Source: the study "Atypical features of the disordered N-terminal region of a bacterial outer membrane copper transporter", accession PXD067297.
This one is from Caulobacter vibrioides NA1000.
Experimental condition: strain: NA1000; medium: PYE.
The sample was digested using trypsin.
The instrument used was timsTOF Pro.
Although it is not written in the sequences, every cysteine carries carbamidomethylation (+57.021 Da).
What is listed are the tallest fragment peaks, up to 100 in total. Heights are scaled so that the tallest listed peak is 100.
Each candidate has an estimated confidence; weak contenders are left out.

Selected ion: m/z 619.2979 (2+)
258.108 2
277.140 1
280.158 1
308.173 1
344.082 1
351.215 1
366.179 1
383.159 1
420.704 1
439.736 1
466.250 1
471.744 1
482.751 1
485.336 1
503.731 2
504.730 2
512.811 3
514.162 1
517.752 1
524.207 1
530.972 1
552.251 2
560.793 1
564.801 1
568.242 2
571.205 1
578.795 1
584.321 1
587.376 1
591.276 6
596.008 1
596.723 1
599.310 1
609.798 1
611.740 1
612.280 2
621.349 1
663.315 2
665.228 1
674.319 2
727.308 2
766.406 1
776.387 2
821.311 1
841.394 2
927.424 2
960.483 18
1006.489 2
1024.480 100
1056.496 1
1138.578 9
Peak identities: [(727.308, "y6"), (420.704, "y7(2+)"), (927.424, "y8"), (1024.480, "y9"), (663.315, "y6-CH4SO"), (960.483, "y9-CH4SO"), (1006.489, "y9-H2O"), (503.731, "y9-H2O(2+)"), (674.319, "int PSLTM(ox)Q")]
Sequences that fit:
- NVPSLTM(ox)QGM(ox)K (confidence 85%)
Share of listed intensity explained: 65%
Backbone bonds with an ion: 4 of 10
Measured neutral mass: 1236.581 Da
Residues the ladder does not order: N1-V2, T6-K11